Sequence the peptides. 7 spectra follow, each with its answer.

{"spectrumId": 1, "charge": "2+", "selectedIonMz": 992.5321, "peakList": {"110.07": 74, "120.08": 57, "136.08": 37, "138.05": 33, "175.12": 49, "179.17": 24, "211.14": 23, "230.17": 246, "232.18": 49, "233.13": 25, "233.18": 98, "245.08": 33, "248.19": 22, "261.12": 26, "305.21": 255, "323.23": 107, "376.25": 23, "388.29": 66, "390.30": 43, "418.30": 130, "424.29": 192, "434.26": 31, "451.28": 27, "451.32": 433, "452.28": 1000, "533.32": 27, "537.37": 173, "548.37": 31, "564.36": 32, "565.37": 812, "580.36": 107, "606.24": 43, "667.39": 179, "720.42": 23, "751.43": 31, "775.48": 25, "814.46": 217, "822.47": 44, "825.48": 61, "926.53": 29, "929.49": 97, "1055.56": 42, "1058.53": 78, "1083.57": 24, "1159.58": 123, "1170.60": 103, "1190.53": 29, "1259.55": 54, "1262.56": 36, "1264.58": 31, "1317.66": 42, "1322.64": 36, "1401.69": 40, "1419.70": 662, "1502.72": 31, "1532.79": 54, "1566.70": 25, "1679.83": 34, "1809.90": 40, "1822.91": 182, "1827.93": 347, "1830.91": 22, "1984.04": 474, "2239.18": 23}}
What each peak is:
451.32: y1 +K(tmtpro)
580.36: y2 +E
667.39: y3 +S
814.46: y4 +F
929.49: y5 +D
1058.53: y6 +E
1159.58: y7 +T
1322.64: y8 +Y
1419.70: y9 +P
1532.79: y10 +I
452.28: b1 +(tmtpro)-F
565.37: b2 +I
825.48: b4 +PY
926.53: b5 +T
1055.56: b6 +E
1170.60: b7 +D
1317.66: b8 +F
1401.69: y9-H2O
424.29: a1
537.37: a2
211.14: internal IP
233.13: internal PY-CO
245.08: internal ED
261.12: internal PY
606.24: internal PYTED
120.08: imm(F)
136.08: imm(Y)
305.21: intact tag
Best hit: (tmtpro)-FIPYTEDFSEK(tmtpro), 0.99
Chemical formula: C81[13C]14H140N14[15N]4O27
Calculated mass: 1983.0486 Da
Neutral mass: 1983.050 Da

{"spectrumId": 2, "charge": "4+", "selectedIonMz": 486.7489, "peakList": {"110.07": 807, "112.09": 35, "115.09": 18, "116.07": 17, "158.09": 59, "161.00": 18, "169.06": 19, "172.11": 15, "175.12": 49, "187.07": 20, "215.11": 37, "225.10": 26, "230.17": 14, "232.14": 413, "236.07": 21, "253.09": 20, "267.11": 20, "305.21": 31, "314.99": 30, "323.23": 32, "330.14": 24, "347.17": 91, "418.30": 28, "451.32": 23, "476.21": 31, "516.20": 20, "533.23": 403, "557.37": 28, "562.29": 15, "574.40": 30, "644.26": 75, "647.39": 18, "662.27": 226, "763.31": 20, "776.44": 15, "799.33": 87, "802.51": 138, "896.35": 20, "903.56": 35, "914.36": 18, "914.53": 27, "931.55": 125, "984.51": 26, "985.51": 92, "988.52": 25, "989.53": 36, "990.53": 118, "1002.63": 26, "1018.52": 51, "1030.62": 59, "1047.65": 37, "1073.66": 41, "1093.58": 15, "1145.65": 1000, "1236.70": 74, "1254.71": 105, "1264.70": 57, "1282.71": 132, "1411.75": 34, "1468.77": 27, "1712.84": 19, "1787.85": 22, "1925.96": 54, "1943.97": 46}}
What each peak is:
175.12: y1 +R
232.14: y2 +G
347.17: y3 +D
476.21: y4 +E
533.23: y5 +G
662.27: y6 +E
799.33: y7 +H
914.36: y8 +D
418.30: b1 +(tmtpro)-I
574.40: b2 +R
802.51: b4 +LD
931.55: b5 +E
1030.62: b6 +V
1145.65: b7 +D
1282.71: b8 +H
1411.75: b9 +E
1468.77: b10 +G
1712.84: b12 +ED
158.09: y1-NH3
215.11: y2-NH3
330.14: y3-NH3
516.20: y5-NH3
644.26: y6-H2O
896.35: y8-H2O
557.37: b2-NH3
914.53: b5-NH3
1264.70: b8-H2O
903.56: a5
1002.63: a6
1254.71: a8
1943.97: p
169.06: internal EG-H2O
187.07: internal EG
225.10: internal DH-CO
253.09: internal DH
267.11: internal HE
110.07: imm(H)
112.09: imm(R-NH3)
305.21: intact tag
Best hit: (tmtpro)-IRLDEVDHEGEDGR, 0.99
Chemical formula: C74[13C]7H131N23[15N]2O30
Calculated mass: 1942.9669 Da
Neutral mass: 1942.966 Da

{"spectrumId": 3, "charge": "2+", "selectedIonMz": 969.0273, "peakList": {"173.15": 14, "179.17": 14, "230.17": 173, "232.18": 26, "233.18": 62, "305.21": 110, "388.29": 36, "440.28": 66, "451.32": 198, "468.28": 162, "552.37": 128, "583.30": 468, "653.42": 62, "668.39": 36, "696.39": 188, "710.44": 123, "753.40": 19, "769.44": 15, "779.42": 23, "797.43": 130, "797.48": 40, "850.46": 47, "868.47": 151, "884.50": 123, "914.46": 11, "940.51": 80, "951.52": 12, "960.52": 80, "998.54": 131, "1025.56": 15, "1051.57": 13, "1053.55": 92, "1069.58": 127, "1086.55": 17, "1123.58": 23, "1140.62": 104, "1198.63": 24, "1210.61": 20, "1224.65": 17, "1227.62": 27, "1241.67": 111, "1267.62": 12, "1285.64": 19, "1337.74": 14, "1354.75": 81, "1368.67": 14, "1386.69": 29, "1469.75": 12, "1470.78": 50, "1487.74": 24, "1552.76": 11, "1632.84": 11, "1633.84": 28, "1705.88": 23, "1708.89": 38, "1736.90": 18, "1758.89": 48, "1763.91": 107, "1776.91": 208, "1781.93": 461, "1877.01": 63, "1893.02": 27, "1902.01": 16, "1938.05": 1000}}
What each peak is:
451.32: y1 +K(tmtpro)
552.37: y2 +T
653.42: y3 +T
710.44: y4 +G
797.48: y5 +S
884.50: y6 +S
998.54: y7 +N
1069.58: y8 +A
1140.62: y9 +A
1241.67: y10 +T
1354.75: y11 +I
468.28: b1 +(tmtpro)-Y
583.30: b2 +D
696.39: b3 +I
797.43: b4 +T
868.47: b5 +A
1053.55: b7 +AN
1227.62: b9 +SS
1051.57: y8-H2O
1123.58: y9-NH3
779.42: b4-H2O
850.46: b5-H2O
1368.67: b11-NH3
440.28: a1
668.39: a3
769.44: a4
1025.56: a7
960.52: p-NH3++
305.21: intact tag
Best hit: (tmtpro)-YDITAANSSGTTK(tmtpro), 0.99
Chemical formula: C71[13C]14H139N17[15N]4O29
Calculated mass: 1936.0399 Da
Neutral mass: 1936.040 Da

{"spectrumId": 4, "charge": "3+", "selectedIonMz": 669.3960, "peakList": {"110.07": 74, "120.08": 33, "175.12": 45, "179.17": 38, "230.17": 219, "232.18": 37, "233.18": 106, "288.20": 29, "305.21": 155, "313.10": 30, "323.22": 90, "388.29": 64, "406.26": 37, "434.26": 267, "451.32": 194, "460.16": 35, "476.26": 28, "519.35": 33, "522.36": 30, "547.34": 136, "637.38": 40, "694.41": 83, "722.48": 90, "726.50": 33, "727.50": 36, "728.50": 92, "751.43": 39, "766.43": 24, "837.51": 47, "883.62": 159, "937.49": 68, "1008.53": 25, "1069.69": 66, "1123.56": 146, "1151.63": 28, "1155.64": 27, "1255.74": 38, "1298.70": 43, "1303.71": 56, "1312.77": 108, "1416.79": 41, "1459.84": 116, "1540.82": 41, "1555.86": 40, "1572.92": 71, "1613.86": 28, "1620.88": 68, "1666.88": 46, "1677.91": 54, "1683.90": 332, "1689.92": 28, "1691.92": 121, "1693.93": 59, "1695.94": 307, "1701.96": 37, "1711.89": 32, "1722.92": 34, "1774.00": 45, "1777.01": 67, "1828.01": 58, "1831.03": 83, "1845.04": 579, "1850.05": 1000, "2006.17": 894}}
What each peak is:
451.32: y1 +K(tmtpro)
883.62: y2 +K(tmtpro)
1069.69: y4 +AD
1255.74: y6 +GE
1312.77: y7 +G
1459.84: y8 +F
1572.92: y9 +I
434.26: b1 +(tmtpro)-E
547.34: b2 +I
694.41: b3 +F
751.43: b4 +G
937.49: b6 +GE
1008.53: b7 +A
1123.56: b8 +D
1555.86: b9 +K(tmtpro)
406.26: a1
519.35: a2
2006.17: p
120.08: imm(F)
305.21: intact tag
Best hit: (tmtpro)-EIFGGEADK(tmtpro)K(tmtpro), 0.99
Chemical formula: C72[13C]21H151N15[15N]6O26
Calculated mass: 2005.1666 Da
Neutral mass: 2005.166 Da

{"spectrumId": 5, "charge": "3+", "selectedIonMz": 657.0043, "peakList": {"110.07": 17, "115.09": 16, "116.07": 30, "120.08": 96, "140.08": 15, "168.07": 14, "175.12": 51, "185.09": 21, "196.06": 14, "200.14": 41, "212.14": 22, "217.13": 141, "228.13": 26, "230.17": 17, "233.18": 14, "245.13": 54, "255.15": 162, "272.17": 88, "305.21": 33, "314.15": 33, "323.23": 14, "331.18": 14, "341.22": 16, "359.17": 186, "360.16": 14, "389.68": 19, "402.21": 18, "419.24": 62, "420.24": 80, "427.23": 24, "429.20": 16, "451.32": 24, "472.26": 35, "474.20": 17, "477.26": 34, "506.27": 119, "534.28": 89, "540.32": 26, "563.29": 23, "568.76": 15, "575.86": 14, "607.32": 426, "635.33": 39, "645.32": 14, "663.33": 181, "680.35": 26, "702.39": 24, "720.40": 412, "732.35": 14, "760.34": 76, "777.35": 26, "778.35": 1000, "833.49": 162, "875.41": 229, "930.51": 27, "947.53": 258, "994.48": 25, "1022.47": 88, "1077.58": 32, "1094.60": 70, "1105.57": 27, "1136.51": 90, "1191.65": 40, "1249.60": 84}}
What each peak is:
175.12: y1 +R
272.17: y2 +P
419.24: y3 +F
506.27: y4 +S
607.32: y5 +T
720.40: y6 +L
833.49: y7 +L
947.53: y8 +N
1094.60: y9 +F
1191.65: y10 +P
420.24: b1 +(tmtpro)-D
477.26: b2 +G
534.28: b3 +G
663.33: b4 +E
778.35: b5 +D
875.41: b6 +P
1022.47: b7 +F
1136.51: b8 +N
1249.60: b9 +L
255.15: y2-NH3
402.21: y3-NH3
245.13: y4-NH3++
702.39: y6-H2O
930.51: y8-NH3
1077.58: y9-NH3
645.32: b4-H2O
760.34: b5-H2O
635.33: a4
994.48: a7
200.14: internal NL-CO
228.13: internal NL
341.22: internal NLL
359.17: internal PFN
360.16: internal DPF
472.26: internal PFNL
474.20: internal DPFN
120.08: imm(F)
305.21: intact tag
Best hit: (tmtpro)-DGGEDPFNLLTSFPR, 0.99
Chemical formula: C82[13C]7H134N20[15N]2O28
Calculated mass: 1967.9913 Da
Neutral mass: 1967.991 Da

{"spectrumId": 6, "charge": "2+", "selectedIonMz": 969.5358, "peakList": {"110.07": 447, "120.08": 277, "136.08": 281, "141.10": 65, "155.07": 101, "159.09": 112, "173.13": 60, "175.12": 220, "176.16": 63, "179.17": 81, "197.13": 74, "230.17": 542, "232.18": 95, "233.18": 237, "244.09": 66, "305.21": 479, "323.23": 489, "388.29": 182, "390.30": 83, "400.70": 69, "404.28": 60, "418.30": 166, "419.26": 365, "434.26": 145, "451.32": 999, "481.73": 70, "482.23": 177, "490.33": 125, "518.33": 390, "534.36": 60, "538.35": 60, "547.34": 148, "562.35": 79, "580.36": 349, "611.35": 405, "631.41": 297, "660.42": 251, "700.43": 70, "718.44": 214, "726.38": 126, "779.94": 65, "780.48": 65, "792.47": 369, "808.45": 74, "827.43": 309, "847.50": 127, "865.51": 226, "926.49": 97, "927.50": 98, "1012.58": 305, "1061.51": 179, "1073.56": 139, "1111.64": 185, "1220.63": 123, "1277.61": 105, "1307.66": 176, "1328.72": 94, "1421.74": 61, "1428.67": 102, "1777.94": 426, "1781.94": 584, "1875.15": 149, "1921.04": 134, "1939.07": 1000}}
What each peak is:
451.32: y1 +K(tmtpro)
611.35: y2 +C(cam)
726.38: y3 +D
827.43: y4 +T
926.49: y5 +V
1073.56: y6 +F
1220.63: y7 +F
1307.66: y8 +S
419.26: b1 +(tmtpro)-N
518.33: b2 +V
631.41: b3 +L
718.44: b4 +S
865.51: b5 +F
1012.58: b6 +F
1111.64: b7 +V
700.43: b4-H2O
847.50: b5-H2O
490.33: a2
120.08: imm(F)
305.21: intact tag
927.50: y5 iso1
Best hit: (tmtpro)-NVLSFFVTDC(cam)K(tmtpro), 0.99
Chemical formula: C76[13C]14H142N16[15N]4O24S
Calculated mass: 1937.0578 Da
Neutral mass: 1937.057 Da

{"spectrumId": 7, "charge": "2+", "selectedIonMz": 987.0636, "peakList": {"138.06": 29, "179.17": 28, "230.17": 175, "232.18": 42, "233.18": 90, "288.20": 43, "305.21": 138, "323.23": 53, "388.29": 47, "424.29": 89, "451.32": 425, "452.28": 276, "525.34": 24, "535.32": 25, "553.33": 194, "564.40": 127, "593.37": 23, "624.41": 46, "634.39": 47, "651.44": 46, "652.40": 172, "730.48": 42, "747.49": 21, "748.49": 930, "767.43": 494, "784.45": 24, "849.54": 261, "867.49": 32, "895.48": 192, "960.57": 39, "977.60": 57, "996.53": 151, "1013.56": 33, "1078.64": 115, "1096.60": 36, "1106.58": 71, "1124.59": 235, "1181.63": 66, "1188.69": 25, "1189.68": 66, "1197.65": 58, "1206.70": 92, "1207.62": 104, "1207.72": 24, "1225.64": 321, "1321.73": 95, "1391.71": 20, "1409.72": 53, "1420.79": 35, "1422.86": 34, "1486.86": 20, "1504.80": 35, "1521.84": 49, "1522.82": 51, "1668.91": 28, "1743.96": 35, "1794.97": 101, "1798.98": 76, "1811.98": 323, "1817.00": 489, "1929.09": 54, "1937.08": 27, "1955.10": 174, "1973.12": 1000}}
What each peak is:
451.32: y1 +K(tmtpro)
564.40: y2 +L
651.44: y3 +S
748.49: y4 +P
849.54: y5 +T
977.60: y6 +Q
1078.64: y7 +T
1206.70: y8 +Q
1321.73: y9 +D
1420.79: y10 +V
1521.84: y11 +T
452.28: b1 +(tmtpro)-F
553.33: b2 +T
652.40: b3 +V
767.43: b4 +D
895.48: b5 +Q
996.53: b6 +T
1124.59: b7 +Q
1225.64: b8 +T
1409.72: b10 +PS
730.48: y4-H2O
960.57: y6-NH3
1188.69: y8-H2O
1189.68: y8-NH3
535.32: b2-H2O
634.39: b3-H2O
1106.58: b7-H2O
1207.62: b8-H2O
1391.71: b10-H2O
1504.80: b11-H2O
424.29: a1
525.34: a2
624.41: a3
867.49: a5
1096.60: a7
1197.65: a8
1973.12: p
305.21: intact tag
Best hit: (tmtpro)-FTVDQTQTPSLK(tmtpro), 0.99
Chemical formula: C76[13C]14H147N17[15N]4O27
Calculated mass: 1972.1126 Da
Neutral mass: 1972.113 Da

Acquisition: Sample species: Python bivittatus. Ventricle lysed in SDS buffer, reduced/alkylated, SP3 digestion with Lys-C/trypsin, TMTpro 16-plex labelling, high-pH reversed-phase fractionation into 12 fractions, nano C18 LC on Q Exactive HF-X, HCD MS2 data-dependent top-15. The proteins underwent trypsin digestion. The instrument was Q Exactive HF-X. The peak lists were processed by MaxQuant, which moves fragments of known charge to their 1+ m/z.